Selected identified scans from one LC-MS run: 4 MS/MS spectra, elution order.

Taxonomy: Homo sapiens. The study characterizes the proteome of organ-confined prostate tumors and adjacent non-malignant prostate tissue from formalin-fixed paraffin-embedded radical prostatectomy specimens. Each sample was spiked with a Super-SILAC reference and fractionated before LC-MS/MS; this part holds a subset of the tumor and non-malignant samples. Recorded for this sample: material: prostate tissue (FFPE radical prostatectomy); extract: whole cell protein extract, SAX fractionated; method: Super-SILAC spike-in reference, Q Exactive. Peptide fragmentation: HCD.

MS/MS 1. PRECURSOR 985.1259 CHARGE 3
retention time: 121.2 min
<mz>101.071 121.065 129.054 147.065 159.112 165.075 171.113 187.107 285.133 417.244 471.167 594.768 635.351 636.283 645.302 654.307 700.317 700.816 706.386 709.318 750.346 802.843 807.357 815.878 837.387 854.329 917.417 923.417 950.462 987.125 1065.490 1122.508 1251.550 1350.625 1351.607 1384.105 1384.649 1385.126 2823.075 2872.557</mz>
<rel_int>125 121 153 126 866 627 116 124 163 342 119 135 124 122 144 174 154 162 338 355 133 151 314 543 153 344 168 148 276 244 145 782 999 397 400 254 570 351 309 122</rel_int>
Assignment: SVPDEEAKTTTTNTQVEGDDEAAFLER, probability 90%
Modified residues: none
Precursor mass error: +2.9 ppm
Order not fixed by the main ion series: S1-V2, P3-Q15, D20-E21, A23-F24, L25-R27
Labelled peaks: 101.071: immonium Q, 159.112: a2, 187.107: b2, 417.244: y3, 635.351: y5, 706.386: y6, 950.462: y8, 1065.490: y9, 1122.508: y10, 1251.550: y11, 1350.625: y12, 1384.105: y25++

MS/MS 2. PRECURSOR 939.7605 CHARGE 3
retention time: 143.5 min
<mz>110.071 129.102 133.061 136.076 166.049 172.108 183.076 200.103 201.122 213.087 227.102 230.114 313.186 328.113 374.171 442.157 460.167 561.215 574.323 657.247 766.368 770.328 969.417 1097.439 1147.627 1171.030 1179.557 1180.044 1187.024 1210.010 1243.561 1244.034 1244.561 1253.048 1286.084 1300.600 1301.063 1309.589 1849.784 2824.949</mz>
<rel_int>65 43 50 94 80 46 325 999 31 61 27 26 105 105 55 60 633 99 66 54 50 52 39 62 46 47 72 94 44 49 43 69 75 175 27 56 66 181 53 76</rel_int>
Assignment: AQISDDTTHPISYYKPEFYTPDDGG, probability 90%
Modified residues: none
Precursor mass error: +5.1 ppm
Order not fixed by the main ion series: A1-Q2, S4-H9, P10-I11, S12-K15, P16-Y19, P21-D23
Labelled peaks: 110.071: immonium H, 133.061: y2, 136.076: immonium Y, 172.108: a2, 183.076: b2-NH3, 200.103: b2, 201.122: internal IS, 213.087: internal PD, 227.102: internal PE, 313.186: b3, 328.113: internal PDD, 374.171: internal PEF, 442.157: y5-H2O, 460.167: y5, 561.215: y6, 969.417: b9, 1097.439: y10, 1171.030: b20-NH3++, 1179.557: b11, 1244.034: y22-H2O++, 1253.048: y22++, 1301.063: y23-NH3++, 1309.589: y23++

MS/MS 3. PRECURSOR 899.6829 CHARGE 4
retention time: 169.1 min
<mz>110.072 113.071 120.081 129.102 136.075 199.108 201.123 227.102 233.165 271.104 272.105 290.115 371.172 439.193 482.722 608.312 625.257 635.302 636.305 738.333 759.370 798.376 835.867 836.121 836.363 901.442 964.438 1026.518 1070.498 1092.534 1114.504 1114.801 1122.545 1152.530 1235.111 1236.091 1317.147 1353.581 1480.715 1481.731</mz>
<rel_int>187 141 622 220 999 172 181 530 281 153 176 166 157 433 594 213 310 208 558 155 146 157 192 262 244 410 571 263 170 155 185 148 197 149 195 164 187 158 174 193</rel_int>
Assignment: GMTVYGLPRQVYDPKYC[Carbamidomethyl]LTPEYPELGEPAHN[Deamidated], probability 90%
Modified residues: carbamidomethylation on C17 and deamidation on N31
Precursor mass error: +6.3 ppm
Order not fixed by the main ion series: G1-T3, V4-D13, P14-T19, P20-E21, P23-E24, G26-E27, P28-A29, H30-N31
Labelled peaks: 110.072: immonium H, 136.075: immonium Y, 199.108: internal TP, 201.123: internal TV, 227.102: internal PE, 271.104: y2, 272.105: b3-H2O, 290.115: b3, 371.172: b4-H2O, 439.193: y4, 482.722: y9++, 625.257: y6, 738.333: y7, 964.438: y9, 1235.111: b21++, 1353.581: y12, 1480.715: b13, 1481.731: b13 M+1

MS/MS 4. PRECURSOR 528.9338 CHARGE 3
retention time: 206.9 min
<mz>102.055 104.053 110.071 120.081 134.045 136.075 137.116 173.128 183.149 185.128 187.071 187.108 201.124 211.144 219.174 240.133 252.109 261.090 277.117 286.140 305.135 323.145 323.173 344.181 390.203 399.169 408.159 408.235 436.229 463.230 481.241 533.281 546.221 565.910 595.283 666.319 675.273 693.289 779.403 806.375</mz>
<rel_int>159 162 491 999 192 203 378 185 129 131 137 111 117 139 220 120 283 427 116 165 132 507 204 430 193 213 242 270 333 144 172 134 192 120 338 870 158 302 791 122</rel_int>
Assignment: EGVMEFLLANHPLD, probability 99%
Modified residues: none
Precursor mass error: +8.9 ppm
Order not fixed by the main ion series: E1-G2, M4-E5, P12-L13
Labelled peaks: 102.055: a1, 104.053: immonium M, 110.071: immonium H, 120.081: immonium F, 134.045: y1, 183.149: internal PL-CO, 185.128: internal LA, 187.071: b2, 211.144: internal PL, 252.109: internal NH, 261.090: internal ME, 277.117: internal EF, 286.140: b3, 323.145: internal ANH, 344.181: y3, 390.203: y7++, 399.169: b4-H2O, 408.159: internal MEF, 436.229: internal LANH, 463.230: y4-H2O, 481.241: y4, 546.221: b5, 595.283: y5, 666.319: y6, 675.273: b6-H2O, 693.289: b6, 779.403: y7, 806.375: b7